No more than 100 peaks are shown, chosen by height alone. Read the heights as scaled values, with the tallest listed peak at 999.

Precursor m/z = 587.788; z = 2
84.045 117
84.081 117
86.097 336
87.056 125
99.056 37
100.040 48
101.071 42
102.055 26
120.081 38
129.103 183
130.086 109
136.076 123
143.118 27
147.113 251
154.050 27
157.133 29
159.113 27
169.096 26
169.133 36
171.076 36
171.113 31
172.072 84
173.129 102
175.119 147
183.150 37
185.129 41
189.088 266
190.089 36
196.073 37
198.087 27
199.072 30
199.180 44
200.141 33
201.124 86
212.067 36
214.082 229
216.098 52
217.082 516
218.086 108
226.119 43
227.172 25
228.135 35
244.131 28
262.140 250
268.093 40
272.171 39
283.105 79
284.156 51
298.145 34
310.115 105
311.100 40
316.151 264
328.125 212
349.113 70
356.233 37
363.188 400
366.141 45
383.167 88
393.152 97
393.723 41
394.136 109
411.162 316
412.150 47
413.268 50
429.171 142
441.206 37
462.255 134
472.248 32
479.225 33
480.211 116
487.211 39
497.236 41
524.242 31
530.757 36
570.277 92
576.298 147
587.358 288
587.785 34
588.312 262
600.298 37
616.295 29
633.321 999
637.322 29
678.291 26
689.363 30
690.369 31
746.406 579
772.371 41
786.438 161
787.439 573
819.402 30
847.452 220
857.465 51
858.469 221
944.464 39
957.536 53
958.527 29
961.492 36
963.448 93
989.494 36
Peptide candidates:
- (+27.99)-ANNTLGNVTDK: 85%
Modified residues: formylation on the N-terminus
Formula: C47H79N15O20
Protein's organism: Sordaria macrospora
Residues the ladder does not order: none
Annotated peaks: 147.113 [y1 +K], 262.140 [y2 +D], 363.188 [y3 +T], 462.255 [y4 +V], 576.298 [y5 +N], 633.321 [y6 +G], 746.406 [y7 +L], 847.452 [y8 +T], 961.492 [y9 +N], 100.040 [b1 +(+27.99)-A], 214.082 [b2 +N], 328.125 [b3 +N], 429.171 [b4 +T], 129.103 [y1-H2O], 130.086 [y1-NH3], 244.131 [y2-H2O], 616.295 [y6-NH3], 944.464 [y9-NH3], 472.248 [y9-H2O(2+)], 196.073 [b2-H2O], 310.115 [b3-H2O], 311.100 [b3-NH3], 411.162 [b4-H2O], 412.150 [b4-NH3], 524.242 [b5-H2O], 587.785 [p(2+)], 143.118 [int(LG-CO)], 171.113 [int(LG)], 172.072 [int(GN)], 173.129 [int(VT-CO)], 189.088 [int(TD-CO)], 198.087 [int(NT-H2O)], 199.072 [int(TD-H2O)], 201.124 [int(VT)], 216.098 [int(NT)], 217.082 [int(TD)], 316.151 [int(VTD)], 84.081 [K-NH3 immonium], 86.097 [L/I immonium], 87.056 [N immonium], 190.089 [int(TD-CO) 13C], 218.086 [int(TD) 13C]

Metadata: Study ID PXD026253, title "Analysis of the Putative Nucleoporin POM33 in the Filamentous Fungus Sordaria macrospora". Species sampled: Sordaria macrospora. Experimental condition: material: mycelium; medium: biomalt maize medium (BMM), liquid; time: 3 days growth; extract: anti-TagRFP-T pulldown, in-gel tryptic digest. Digested with trypsin. Recorded on Q Exactive HF. Charge deconvolution was applied to those fragments whose charge was readable.